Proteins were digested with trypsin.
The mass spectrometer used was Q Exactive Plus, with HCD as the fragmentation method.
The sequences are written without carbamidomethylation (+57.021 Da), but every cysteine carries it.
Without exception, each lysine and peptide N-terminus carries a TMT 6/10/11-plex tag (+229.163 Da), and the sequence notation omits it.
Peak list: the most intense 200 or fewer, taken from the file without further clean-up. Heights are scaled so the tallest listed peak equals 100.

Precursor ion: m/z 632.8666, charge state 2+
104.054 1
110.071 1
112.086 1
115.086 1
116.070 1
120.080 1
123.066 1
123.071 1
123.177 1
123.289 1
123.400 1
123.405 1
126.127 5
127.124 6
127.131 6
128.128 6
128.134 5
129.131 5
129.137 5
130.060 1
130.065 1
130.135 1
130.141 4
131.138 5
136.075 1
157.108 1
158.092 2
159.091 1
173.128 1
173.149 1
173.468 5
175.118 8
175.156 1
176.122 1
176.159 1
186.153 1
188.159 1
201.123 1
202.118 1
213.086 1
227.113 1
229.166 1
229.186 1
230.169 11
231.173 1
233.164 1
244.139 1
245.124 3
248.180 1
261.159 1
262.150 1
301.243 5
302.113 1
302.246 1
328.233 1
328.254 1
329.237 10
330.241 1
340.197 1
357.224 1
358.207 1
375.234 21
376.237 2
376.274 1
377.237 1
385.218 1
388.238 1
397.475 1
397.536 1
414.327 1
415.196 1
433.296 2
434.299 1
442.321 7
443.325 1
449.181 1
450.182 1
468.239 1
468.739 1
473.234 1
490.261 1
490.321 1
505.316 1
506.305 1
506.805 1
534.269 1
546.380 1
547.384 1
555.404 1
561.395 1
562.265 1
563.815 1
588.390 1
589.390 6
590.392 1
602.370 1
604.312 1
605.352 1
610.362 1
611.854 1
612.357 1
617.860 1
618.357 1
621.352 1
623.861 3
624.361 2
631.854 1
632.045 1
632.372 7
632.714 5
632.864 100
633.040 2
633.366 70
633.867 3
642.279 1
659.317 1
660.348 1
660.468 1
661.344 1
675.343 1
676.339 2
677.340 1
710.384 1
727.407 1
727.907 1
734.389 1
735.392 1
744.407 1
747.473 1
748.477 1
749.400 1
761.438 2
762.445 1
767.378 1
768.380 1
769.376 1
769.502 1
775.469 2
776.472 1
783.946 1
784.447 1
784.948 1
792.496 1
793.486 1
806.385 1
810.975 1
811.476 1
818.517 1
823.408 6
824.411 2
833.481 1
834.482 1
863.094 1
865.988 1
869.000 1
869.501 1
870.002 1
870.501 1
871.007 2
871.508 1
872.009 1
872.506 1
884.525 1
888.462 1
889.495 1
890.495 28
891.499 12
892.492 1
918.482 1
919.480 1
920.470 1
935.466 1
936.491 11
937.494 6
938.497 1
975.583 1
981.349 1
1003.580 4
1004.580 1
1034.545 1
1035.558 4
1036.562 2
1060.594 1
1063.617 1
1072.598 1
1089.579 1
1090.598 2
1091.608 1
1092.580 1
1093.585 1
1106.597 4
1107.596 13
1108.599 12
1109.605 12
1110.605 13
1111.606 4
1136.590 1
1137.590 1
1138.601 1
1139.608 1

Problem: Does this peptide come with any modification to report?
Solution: No reportable modification.

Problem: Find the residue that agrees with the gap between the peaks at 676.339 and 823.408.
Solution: With a residue mass of 147.068, phenylalanine (F) matches the gap of 147.069.

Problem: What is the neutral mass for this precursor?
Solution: First m/z − 1.00728, then × 2: 1263.719 Da.

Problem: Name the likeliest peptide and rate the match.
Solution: VIFWDISR
Confidence: very strong
Alternative assignments: none close

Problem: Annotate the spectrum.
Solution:
632.864 → parent++
633.366 → parent++ isotope
890.495 → b5
375.234 → y3
891.499 → b5 isotope
936.491 → y7
230.169 → whole tag
329.237 → b1
175.118 → y1
442.321 → b2
589.390 → b3
127.124 → reporter ion
127.131 → reporter ion
937.494 → y7 isotope
823.408 → y6
128.128 → reporter ion
129.137 → reporter ion
301.243 → a1
126.127 → reporter ion
128.134 → reporter ion
129.131 → reporter ion
131.138 → reporter ion
130.141 → reporter ion
1003.580 → b6
245.124 → y2-NH3
623.861 → parent-H2O++
633.867 → parent++ 2nd isotope
376.237 → y3 isotope
676.339 → y5
624.361 → parent-H2O++ isotope
824.411 → y6 isotope
775.469 → b4
158.092 → y1-NH3
449.181 → internal-FWD
159.091 → imm(W)
120.080 → imm(F)
590.392 → b3 isotope
1004.580 → b6 isotope
262.150 → y2
562.265 → internal-IFWD
357.224 → y3-H2O
490.261 → y4
358.207 → y3-NH3
112.086 → imm(R-NH3)
414.327 → a2
443.325 → b2 isotope
330.241 → b1 isotope
561.395 → a3
776.472 → b4 isotope
747.473 → a4
659.317 → y5-NH3
302.113 → internal-WD
473.234 → y4-NH3
201.123 → internal-IS
677.340 → y5 isotope
918.482 → y7-H2O
261.159 → internal-IF
302.246 → a1 isotope
231.173 → whole tag isotope
176.122 → y1 isotope
806.385 → y6-NH3
1072.598 → b7-H2O
748.477 → a4 isotope
233.164 → internal-IF-CO
975.583 → a6
130.135 → reporter ion
377.237 → y3 2nd isotope
938.497 → y7 2nd isotope
450.182 → internal-FWD isotope
157.108 → y1-H2O
173.128 → internal-IS-CO
919.480 → y7-H2O isotope
244.139 → y2-H2O
415.196 → internal-WDI
Further peaks fit a co-eluting peptide: DTSAYPAVAELLGK, 3+, precursor 631.69. Ions: y1 376.274, y2 433.296, y3 546.380, b4 604.312, b5 767.378, b7 935.466